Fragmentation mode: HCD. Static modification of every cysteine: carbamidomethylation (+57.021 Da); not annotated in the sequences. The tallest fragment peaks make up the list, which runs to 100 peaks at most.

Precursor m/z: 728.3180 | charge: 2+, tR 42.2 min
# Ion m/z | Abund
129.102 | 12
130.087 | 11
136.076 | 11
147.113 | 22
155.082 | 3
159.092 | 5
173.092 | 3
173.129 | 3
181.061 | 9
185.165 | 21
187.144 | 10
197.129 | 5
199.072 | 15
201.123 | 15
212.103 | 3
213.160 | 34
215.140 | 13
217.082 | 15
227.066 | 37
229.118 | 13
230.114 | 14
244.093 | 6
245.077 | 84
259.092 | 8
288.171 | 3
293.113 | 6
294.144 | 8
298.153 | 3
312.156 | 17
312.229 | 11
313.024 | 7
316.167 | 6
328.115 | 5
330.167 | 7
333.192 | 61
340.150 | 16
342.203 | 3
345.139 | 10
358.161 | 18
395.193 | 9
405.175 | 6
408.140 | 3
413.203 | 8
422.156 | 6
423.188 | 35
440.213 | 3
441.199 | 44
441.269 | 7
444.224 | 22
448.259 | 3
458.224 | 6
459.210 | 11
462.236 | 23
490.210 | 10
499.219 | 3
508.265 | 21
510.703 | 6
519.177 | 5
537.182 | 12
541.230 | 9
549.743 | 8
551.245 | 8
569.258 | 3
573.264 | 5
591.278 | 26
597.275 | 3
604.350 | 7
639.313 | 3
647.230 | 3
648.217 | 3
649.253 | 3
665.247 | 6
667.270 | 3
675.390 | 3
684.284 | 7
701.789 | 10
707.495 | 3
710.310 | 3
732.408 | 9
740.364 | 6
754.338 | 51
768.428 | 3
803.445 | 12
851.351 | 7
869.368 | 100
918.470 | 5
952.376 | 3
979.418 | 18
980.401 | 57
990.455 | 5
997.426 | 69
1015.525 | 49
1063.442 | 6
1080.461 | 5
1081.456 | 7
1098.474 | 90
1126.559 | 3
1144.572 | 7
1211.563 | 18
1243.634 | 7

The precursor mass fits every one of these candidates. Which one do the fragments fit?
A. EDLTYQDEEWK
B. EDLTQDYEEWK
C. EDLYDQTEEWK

EDLTQDYEEWK (B).

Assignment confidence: 99%
Fragment ions:
ion	m/z
y6	869.368
y8	1098.474
b2	245.077
y7	997.426
y2	333.192
y7-NH3	980.401
y5	754.338
b4-H2O	441.199
b2-H2O	227.066
y4	591.278
y3	462.236
y1	147.113
y3-H2O	444.224
b3	358.161
y9	1211.563
y7-H2O	979.418
b3-H2O	340.150
int. DL-CO	201.123
a2	217.082
int. TQ	230.114
int. LT	215.140
int. DL	229.118
y1-H2O	129.102
int. DYEE	537.182
b4	459.210
immonium Y	136.076
y1-NH3	130.087
int. TQD	345.139
y7-H2O^2	490.210
int. LT-CO	187.144
y8-NH3^2	541.230
y8^2	549.743
int. EE	259.092
y8-NH3	1081.456
y6-H2O	851.351
b6-H2O	684.284
a3	330.167
int. DLTQ	458.224
int. QD	244.093
y2-NH3	316.167
int. YE	293.113
int. YEE	422.156
immonium W	159.092
y8-H2O	1080.461
int. LT-H2O	197.129
y4-H2O	573.264
int. DYE	408.140
y9-H2O^2	597.275
b5-H2O	569.258
y7^2	499.219
int. TQ-H2O	212.103